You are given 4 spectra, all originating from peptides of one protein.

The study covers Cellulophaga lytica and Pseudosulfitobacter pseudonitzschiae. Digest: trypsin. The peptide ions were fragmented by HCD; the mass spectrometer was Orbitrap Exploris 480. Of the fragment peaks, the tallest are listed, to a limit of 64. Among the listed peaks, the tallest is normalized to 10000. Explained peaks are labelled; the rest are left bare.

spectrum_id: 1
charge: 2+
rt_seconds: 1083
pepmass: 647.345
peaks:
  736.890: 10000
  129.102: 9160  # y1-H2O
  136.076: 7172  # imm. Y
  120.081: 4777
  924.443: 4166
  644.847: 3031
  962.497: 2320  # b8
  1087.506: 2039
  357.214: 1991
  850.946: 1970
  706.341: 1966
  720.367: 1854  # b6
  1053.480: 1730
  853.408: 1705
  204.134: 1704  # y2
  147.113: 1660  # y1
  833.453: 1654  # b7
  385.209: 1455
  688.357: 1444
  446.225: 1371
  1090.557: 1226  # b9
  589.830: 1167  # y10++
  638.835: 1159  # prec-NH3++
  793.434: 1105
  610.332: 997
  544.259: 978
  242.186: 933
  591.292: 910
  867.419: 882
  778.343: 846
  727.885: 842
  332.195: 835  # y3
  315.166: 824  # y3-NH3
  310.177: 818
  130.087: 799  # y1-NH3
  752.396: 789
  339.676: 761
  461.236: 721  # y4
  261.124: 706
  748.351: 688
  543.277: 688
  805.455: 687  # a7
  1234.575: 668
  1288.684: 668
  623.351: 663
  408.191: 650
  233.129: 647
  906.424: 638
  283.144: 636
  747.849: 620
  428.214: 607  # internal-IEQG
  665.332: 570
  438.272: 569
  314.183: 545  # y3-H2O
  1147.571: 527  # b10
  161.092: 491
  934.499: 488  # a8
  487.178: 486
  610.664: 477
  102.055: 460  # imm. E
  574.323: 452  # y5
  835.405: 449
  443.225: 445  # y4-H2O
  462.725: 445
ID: DRVSYVIEQGK (99%)

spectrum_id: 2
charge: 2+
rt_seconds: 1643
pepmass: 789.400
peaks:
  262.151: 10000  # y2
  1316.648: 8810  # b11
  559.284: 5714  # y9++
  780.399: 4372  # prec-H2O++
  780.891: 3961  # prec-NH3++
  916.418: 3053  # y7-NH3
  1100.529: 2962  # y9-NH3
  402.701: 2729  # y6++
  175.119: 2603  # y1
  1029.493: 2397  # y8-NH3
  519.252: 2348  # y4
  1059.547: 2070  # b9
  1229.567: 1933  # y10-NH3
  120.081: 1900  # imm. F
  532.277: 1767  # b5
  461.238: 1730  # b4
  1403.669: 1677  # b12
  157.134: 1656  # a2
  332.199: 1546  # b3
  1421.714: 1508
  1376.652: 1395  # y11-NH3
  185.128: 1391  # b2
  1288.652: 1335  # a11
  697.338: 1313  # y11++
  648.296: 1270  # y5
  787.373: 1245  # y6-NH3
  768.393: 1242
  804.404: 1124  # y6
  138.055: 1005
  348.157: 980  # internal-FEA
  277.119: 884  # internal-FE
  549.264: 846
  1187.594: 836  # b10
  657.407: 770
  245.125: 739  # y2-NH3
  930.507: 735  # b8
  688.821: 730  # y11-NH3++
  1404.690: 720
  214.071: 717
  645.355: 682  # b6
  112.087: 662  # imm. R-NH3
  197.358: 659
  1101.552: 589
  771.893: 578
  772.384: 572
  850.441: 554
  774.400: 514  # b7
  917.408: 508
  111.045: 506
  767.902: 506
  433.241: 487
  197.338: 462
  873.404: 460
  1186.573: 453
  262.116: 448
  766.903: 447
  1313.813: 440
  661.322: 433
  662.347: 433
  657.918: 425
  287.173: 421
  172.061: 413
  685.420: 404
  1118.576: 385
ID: ALFEAIEREQESR (99%)

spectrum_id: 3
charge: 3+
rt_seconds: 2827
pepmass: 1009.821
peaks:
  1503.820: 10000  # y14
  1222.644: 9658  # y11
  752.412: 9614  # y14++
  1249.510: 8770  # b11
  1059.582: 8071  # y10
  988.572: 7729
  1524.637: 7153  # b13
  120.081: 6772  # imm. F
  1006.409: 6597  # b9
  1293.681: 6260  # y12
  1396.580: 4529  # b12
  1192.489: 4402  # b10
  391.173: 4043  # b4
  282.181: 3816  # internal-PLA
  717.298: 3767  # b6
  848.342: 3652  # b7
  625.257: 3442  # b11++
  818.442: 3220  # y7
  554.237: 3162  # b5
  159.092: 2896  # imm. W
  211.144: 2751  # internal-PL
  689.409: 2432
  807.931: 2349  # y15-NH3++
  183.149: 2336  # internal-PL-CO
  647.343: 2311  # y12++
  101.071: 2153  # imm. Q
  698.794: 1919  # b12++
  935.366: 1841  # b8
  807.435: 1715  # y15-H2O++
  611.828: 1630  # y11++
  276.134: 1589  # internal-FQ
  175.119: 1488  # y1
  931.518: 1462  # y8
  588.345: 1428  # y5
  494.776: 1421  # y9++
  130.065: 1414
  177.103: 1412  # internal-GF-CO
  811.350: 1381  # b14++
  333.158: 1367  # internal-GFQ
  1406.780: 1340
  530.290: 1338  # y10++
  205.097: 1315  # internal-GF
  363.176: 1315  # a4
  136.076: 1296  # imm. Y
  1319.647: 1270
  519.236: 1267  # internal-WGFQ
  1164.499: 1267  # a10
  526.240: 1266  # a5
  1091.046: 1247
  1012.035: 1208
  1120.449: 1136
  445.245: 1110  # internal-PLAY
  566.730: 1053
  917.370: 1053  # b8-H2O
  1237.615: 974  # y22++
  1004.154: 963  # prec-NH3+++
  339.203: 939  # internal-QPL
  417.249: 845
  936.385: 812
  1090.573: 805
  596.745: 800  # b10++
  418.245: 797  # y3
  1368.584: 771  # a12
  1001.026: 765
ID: [Gln->pyro-Glu]-QAAHYYMSAWGFQPLAYAGLETGLKDR (99%)

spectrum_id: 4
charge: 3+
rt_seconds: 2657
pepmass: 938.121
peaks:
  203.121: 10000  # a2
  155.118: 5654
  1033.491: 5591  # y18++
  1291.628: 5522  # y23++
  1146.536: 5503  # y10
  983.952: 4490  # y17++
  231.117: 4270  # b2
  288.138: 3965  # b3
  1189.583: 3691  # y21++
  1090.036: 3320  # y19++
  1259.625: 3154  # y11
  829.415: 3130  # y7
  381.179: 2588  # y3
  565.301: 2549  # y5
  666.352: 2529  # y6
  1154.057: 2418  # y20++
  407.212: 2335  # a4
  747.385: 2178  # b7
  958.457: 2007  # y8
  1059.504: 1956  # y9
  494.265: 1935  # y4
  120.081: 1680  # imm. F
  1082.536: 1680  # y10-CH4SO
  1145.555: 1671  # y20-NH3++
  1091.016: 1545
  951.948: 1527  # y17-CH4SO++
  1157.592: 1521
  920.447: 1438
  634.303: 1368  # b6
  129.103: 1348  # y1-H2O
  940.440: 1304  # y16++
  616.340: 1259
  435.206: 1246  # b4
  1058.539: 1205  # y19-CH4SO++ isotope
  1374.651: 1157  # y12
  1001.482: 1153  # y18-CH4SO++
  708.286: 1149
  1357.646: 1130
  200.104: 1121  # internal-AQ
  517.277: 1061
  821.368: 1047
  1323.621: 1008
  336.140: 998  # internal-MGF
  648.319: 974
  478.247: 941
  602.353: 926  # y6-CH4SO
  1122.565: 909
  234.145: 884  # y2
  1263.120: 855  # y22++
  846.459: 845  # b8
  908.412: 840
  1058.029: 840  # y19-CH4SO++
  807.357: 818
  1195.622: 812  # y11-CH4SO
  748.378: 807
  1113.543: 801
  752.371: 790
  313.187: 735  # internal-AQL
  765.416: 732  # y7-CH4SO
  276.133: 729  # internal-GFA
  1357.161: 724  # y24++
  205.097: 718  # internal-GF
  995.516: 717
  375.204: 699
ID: VMGFAQLVSFDDKDISTEYTALM[Oxidation]SK (99%)

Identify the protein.
4-hydroxyphenylpyruvate dioxygenase (Celly_1077, F0REV1, Cellulophaga lytica).

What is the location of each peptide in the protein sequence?
QAAHYYMSAWGFQPLAYAGLETGLKDR (39-65), DRVSYVIEQGK (64-74), VMGFAQLVSFDDKDISTEYTALMSK (206-230), ALFEAIEREQESR (365-377).

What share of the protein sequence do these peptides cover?
Covered: 74 of 380 residues = 19%.